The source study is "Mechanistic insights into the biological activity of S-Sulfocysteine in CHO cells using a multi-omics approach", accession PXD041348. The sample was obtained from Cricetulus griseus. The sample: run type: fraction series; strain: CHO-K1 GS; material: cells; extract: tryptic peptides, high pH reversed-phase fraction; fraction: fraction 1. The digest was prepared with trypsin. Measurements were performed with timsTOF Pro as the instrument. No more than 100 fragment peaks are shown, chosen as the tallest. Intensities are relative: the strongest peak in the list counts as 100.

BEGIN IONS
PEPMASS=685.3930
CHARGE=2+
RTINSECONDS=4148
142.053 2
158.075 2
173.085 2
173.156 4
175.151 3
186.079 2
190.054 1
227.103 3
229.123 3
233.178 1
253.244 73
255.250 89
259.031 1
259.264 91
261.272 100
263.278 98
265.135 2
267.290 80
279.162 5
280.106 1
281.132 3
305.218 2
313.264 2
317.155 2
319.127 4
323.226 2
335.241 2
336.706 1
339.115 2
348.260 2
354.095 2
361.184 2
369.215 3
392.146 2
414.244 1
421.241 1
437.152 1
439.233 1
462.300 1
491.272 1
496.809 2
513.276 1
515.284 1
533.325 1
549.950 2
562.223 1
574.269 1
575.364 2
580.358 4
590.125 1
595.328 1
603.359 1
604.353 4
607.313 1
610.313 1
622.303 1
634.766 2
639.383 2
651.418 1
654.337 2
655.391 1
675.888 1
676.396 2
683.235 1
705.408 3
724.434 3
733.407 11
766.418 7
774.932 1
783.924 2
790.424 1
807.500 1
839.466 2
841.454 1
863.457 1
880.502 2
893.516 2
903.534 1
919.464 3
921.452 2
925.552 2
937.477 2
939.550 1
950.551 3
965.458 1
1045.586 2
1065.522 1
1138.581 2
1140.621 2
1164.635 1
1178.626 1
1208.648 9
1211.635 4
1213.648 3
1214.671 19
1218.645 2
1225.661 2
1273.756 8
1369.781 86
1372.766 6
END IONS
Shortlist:
1) (tmtpro)-DALEGEK(tmtpro)	90%
Modifications: a TMTpro tag on the N-terminus and a TMTpro tag on K7 | Elemental formula: C47[13C]14H102N10[15N]4O20 | Explained intensity: 15%
Peak labels: 580.358 [y(2)], 766.418 [y(4)], 950.551 [y(6)], 491.272 [b(2)], 604.353 [b(3)], 733.407 [b(4)], 790.424 [b(5)], 919.464 [b(6)], 705.408 [a(4)], 676.396 [prec-H2O^2], 1369.781 [prec]